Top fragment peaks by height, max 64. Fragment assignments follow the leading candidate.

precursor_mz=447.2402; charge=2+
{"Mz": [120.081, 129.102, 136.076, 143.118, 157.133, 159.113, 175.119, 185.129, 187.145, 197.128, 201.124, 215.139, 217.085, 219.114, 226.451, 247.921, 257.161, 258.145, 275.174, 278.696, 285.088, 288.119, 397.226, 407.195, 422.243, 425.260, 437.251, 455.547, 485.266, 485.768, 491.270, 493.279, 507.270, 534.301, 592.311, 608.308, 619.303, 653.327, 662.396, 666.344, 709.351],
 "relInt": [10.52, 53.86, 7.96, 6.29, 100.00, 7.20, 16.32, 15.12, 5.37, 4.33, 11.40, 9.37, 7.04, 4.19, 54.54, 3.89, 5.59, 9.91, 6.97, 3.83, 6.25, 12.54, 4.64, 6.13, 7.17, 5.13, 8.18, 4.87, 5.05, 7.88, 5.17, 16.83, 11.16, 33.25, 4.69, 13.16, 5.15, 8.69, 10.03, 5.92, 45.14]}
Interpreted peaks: 275.174 -> y2, 422.243 -> y3, 493.279 -> y4, 608.308 -> y5, 709.351 -> y6, 185.129 -> b2, 619.303 -> b6, 129.102 -> y1-H2O, 257.161 -> y2-H2O, 258.145 -> y2-NH3, 157.133 -> a2, 187.145 -> int. IT-CO, 197.128 -> int. IT-H2O, 215.139 -> int. IT, 217.085 -> int. TD, 219.114 -> int. AF, 288.119 -> int. TDA, 120.081 -> imm. F
Proposed sequence: AITDAFQK (confidence 99%)
Mods: none | Error: +0.5 ppm | Share of listed intensity explained: 58% | Bond coverage: 5 of 7 | Protein's organism: Homo sapiens | Specificity: one end was not made by the enzyme | Order not fixed by the main ion series: A1-I2, Q7-K8

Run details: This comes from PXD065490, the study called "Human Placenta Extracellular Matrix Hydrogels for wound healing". The biological material was derived from Homo sapiens. The sample: material: decellularized placental extracellular matrix. Proteolytic enzyme: trypsin. Source instrument: Orbitrap Exploris 480.